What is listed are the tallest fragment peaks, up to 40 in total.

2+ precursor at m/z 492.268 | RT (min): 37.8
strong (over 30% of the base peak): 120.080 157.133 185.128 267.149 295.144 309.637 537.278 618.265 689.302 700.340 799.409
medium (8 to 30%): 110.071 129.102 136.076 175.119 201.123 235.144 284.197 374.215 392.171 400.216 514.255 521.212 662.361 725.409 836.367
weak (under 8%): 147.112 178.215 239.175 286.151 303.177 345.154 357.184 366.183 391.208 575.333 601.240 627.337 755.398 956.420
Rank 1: ALVYYAQR
Conf.: 99%
Formula: C46H70N12O12
Theoretical neutral mass: 982.5236 Da
Cleavages seen: 6 of 7
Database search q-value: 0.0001
Protein: Hormone-sensitive lipase (LIPE, Q05469)
Location: 424-431
Neutral mass: 982.521 Da
Peaks accounted for: y5 = 700.340, y6 = 799.409, a2 = 157.133, y4 = 537.278, b2 = 185.128, y1 = 175.119, immonium Y = 136.076, y3 = 374.215, b3 = 284.197, y2 = 303.177, y3-17 = 357.184, y2-17 = 286.151
Likely co-fragmented peptide: FFAPEC(+57.02)GR/2 at m/z 492.22, with b2 = 295.144, b3 = 366.183, y3 = 392.171, y4 = 521.212, y5 = 618.265, y6 = 689.302, y7 = 836.367

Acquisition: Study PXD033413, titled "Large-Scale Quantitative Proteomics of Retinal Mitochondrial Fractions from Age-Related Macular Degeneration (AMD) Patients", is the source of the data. This one is from Homo sapiens. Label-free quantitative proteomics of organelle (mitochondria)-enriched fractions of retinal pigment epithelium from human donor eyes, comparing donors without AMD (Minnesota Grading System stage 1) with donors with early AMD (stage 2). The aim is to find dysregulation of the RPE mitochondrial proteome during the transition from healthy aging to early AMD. Sample details: material: retinal pigment epithelium, organelle-enriched fraction; clinical group: early AMD (Minnesota Grading System stage 2). Peptides were produced with trypsin as the protease. These spectra were measured on Orbitrap Fusion Lumos.